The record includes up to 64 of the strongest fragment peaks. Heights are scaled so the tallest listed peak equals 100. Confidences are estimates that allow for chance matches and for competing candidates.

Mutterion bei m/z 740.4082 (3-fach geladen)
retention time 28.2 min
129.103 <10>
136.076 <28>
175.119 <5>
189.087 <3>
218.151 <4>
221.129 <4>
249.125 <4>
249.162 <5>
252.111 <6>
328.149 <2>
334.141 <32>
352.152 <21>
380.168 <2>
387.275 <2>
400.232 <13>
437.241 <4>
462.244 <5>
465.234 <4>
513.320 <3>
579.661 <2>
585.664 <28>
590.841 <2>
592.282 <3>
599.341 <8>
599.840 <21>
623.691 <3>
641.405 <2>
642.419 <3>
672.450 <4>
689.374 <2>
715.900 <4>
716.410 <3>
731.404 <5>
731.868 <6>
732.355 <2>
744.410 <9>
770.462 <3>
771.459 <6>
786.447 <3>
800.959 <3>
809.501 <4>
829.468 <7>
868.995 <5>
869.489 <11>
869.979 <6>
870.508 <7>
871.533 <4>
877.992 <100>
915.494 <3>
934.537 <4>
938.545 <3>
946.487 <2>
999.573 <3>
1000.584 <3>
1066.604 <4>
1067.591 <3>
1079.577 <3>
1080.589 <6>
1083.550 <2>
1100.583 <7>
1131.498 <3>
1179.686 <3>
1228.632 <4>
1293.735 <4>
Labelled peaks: 175.119 = y1 +R, 387.275 = y3 +LV, 672.450 = y6 +SVV, 809.501 = y7 +H, 938.545 = y8 +E, 1066.604 = y9 +Q, 1179.686 = y10 +L, 1293.735 = y11 +N, 715.900 = y12²⁺ +H, 744.410 = y13²⁺ +G, 800.959 = y14²⁺ +I, 829.468 = y15²⁺ +G, 877.992 = y16²⁺ +P, 934.537 = y17²⁺ +I, 189.087 = b2 +TS, 352.152 = b3 +Y, 465.234 = b4 +I, 868.995 = y16-H2O²⁺, 334.141 = b3-H2O, 437.241 = a4, 252.111 = int. HN, 462.244 = int. PGIGH, 136.076 = Imm-Y
Matches:
  TSYIPGIGHNLQEHSVVLVR 0.99
Monoisotopic mass: 2218.1859 Da; Explained intensity: 55%; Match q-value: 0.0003; Residues the ladder does not order: T1-S2, S15-V17, L18-V19

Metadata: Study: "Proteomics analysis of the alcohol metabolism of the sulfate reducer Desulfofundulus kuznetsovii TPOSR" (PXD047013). Biological source: Desulfofundulus sp. TPOSR. Sample conditions: strain: TPOSR (DSM 110707); genome: GCF_011393055.1; material: cells; treatment: lactate (20 mM) as electron donor; time: mid-exponential phase. Digestion of the proteins employed trypsin. Instrument: Orbitrap Exploris 480; fragmentation: HCD.